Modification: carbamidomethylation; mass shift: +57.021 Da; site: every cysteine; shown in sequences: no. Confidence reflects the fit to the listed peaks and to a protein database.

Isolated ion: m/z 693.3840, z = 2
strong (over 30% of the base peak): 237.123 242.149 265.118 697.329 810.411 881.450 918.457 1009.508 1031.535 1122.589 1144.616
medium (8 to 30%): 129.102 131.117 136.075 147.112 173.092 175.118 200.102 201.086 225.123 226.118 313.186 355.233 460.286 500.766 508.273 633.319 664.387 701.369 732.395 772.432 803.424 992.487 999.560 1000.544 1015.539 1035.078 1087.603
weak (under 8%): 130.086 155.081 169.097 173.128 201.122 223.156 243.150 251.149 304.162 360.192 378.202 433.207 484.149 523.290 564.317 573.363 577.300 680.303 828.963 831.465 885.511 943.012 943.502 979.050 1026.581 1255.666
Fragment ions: 175.118 y1 +R, 304.162 y2 +E, 433.207 y3 +E, 633.319 y5 +SL, 732.395 y6 +V, 803.424 y7 +A, 918.457 y8 +D, 1031.535 y9 +L, 1144.616 y10 +I, 242.149 b2 +LQ, 355.233 b3 +I, 225.123 b2-NH3
First choice: LQILDAVSLEER - 99%
Formula: C60H104N16O21
Precursor error: -2.0 ppm
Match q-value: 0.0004
Protein match: Lon protease homolog 2, peroxisomal (LONP2, Q86WA8)
Species: Homo sapiens
Precursor neutral mass: 1384.753 Da
Apparently also in the isolation window: TYLQALPYFDR, charge 2, m/z 693.85; its peaks: 265.118 b2, 378.202 b3, 577.300 b5, 697.329 y5, 810.411 y6, 881.450 y7, 1009.508 y8, 1122.589 y9

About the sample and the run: Derived from Homo sapiens. Recorded for this sample: material: retinal pigment epithelium, organelle-enriched fraction; clinical group: early AMD (Minnesota Grading System stage 2). Peptides were generated by digestion with trypsin. MS instrument: Orbitrap Fusion Lumos.